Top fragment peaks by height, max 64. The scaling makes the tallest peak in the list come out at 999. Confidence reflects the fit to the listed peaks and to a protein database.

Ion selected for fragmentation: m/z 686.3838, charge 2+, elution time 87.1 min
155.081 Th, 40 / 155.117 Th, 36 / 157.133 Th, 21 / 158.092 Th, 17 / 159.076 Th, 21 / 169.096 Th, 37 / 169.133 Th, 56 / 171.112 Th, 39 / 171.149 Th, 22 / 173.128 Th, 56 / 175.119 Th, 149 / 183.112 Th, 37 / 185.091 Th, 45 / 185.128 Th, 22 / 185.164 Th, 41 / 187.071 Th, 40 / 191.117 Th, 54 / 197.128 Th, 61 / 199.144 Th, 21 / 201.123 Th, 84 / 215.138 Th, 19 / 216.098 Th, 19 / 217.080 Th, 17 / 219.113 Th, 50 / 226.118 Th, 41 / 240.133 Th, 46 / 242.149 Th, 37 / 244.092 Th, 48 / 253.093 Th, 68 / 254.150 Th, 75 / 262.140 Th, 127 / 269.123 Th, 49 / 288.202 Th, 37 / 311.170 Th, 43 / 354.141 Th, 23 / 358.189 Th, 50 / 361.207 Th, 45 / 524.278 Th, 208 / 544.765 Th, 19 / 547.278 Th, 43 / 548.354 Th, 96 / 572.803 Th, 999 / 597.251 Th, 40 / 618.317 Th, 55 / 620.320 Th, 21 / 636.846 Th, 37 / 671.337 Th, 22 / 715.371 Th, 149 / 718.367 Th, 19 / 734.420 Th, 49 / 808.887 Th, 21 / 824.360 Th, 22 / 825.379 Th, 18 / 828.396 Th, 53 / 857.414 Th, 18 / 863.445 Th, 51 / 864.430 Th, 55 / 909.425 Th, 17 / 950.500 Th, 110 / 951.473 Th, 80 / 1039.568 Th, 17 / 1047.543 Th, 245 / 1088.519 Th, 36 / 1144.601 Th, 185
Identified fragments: {"175.119": "y1", "288.202": "y2", "548.354": "y4", "734.420": "y6", "950.500": "y8", "1047.543": "y9", "524.278": "y9(2+)", "1144.601": "y10", "572.803": "y10(2+)", "636.846": "y11(2+)", "158.092": "y1-17", "159.076": "int AD-28", "185.091": "int PS", "187.071": "int AD", "217.080": "int SE", "597.251": "int PPSEAD"}
Interpretation: VKPPSEADLFLR, 0.99
PTMs: none
Chemical formula: C63H102N16O18
Mass error: -2.0 ppm
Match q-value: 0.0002
From protein: Bacterial type II/III secretion system protein (SPO3087, Q5LNW6)
Species: Ruegeria pomeroyi
Observed mass: 1370.753 Da
Likely co-fragmented peptide: AGLSAGGEAGPVHSAGMMLVDK (3+), giving b3 242.149, y2 262.140, y3 361.207, y8 864.430, y10 1088.519

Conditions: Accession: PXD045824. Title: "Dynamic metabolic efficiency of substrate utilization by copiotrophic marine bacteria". The study covers Alteromonas macleodii and Ruegeria pomeroyi DSS-3. Experimental condition: strain: DSS-3; material: cells; medium: acetate. Cleaved with trypsin. Instrument of acquisition: Orbitrap Fusion.